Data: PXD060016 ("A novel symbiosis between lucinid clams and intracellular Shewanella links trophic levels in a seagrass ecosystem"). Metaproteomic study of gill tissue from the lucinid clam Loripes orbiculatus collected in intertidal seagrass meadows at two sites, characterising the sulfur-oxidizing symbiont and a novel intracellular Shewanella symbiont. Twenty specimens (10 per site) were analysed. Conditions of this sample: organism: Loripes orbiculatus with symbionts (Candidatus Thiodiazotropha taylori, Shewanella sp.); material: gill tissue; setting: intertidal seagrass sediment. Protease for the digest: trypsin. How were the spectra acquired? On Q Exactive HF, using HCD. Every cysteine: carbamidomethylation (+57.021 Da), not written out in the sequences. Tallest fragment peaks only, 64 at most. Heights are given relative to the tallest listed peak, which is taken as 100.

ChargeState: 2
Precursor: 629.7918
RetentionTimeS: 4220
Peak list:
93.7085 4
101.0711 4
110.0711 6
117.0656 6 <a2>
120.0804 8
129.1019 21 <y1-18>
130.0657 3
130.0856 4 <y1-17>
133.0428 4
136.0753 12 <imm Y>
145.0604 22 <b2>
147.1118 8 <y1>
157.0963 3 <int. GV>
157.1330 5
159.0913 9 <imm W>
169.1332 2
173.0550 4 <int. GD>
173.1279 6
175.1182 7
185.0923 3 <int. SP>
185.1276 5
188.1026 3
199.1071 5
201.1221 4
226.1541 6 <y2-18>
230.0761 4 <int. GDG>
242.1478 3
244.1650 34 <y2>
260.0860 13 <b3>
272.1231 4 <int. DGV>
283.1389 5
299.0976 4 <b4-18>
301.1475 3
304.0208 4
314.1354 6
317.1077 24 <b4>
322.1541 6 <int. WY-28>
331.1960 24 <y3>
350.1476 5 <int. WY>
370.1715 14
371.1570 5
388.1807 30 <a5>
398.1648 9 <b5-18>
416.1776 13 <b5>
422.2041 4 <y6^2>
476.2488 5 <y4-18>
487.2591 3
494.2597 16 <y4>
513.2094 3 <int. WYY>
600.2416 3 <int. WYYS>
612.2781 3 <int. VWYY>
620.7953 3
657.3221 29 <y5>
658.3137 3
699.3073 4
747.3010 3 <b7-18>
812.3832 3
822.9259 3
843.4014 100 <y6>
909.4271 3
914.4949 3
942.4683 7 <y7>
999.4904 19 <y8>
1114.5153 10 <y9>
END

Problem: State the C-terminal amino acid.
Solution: Lysine, symbol K.

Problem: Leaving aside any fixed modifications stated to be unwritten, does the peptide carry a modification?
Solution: None.

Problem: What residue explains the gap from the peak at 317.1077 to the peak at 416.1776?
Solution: They sit 99.0699 apart, and that matches valine (V) (residue mass 99.0684).

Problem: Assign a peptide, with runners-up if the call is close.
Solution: SGDGVWYYSPK (0.99)

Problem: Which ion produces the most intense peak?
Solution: The ion y6 gives the peak at m/z 843.4014; it corresponds to the last 6 residues (WYYSPK), charge 1+.

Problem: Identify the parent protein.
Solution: Class 1 protein (porA, A0A379Z2C6, Shewanella algae), residues 152 to 162.